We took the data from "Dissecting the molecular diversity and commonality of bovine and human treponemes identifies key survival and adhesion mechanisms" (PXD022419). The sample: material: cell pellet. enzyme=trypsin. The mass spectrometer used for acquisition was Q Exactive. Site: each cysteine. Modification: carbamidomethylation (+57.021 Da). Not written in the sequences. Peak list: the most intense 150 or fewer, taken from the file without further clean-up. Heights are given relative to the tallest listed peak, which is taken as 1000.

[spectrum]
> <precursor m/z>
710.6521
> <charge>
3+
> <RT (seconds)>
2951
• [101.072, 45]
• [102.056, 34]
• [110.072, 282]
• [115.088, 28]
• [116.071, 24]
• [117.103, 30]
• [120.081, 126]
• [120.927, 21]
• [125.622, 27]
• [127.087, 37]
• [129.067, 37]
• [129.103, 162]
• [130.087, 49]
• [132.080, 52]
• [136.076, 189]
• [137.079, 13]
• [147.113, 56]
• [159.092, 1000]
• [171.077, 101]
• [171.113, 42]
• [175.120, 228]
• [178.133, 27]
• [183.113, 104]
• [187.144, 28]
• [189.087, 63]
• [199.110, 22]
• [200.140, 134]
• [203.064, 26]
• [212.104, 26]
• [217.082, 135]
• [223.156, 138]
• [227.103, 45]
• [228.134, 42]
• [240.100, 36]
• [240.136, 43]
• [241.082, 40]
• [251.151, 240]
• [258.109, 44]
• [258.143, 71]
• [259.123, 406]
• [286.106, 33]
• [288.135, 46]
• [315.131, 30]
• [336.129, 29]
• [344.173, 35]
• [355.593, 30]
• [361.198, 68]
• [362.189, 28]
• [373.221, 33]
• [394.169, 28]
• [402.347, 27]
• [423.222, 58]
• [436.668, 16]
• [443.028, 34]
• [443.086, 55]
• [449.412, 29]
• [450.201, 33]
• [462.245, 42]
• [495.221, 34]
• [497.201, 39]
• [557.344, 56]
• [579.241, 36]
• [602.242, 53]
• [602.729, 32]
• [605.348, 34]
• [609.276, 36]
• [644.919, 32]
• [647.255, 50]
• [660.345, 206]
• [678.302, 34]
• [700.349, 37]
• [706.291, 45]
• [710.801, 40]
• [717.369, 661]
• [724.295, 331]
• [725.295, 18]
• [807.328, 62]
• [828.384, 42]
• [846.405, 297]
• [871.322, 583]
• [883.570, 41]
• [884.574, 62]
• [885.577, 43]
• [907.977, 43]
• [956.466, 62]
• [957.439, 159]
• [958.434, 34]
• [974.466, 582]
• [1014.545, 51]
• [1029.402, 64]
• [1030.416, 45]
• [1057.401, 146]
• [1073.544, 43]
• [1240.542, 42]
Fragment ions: 175.120 [y(1) +R] | 361.198 [y(2) +W] | 462.245 [y(3) +T] | 660.345 [y(5) +PT] | 717.369 [y(6) +G] | 846.405 [y(7) +E] | 974.466 [y(8) +Q] | 1073.544 [y(9) +V] | 251.151 [b(2) +HL] | 495.221 [b(4) +ED] | 724.295 [b(6) +ND] | 871.322 [b(7) +M[Oxidation]] | 1057.401 [b(8) +W] | 344.173 [y(2)-NH3] | 700.349 [y(6)-NH3] | 828.384 [y(7)-H2O] | 956.466 [y(8)-H2O] | 957.439 [y(8)-NH3] | 362.189 [b(3)-H2O] | 706.291 [b(6)-H2O] | 807.328 [b(7)-CH4SO] | 223.156 [a(2)] | 171.113 [internal PT-CO] | 199.110 [internal PT] | 200.140 [internal VQ-CO] | 228.134 [internal VQ] | 240.100 [internal QE-H2O] | 258.109 [internal QE] | 288.135 [internal TW] | 315.131 [internal QEG] | 101.072 [imm(Q)] | 102.056 [imm(E)] | 110.072 [imm(H)] | 159.092 [imm(W)] | 725.295 [b(6)+i] | 958.434 [y(8)-NH3+i]
Candidate sequences:
- HLEDNDM[Oxidation]WVQEGPTTWR, probability 99%
Mods: oxidation on M7
Calculated monoisotopic mass: 2128.9273 Da
Backbone bonds with an ion: 12 of 16
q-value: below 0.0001
Source protein: Rubrerythrin (rbr, A0A0B7GXI4)
Residues: 141-157
Precursor neutral mass: 2128.934 Da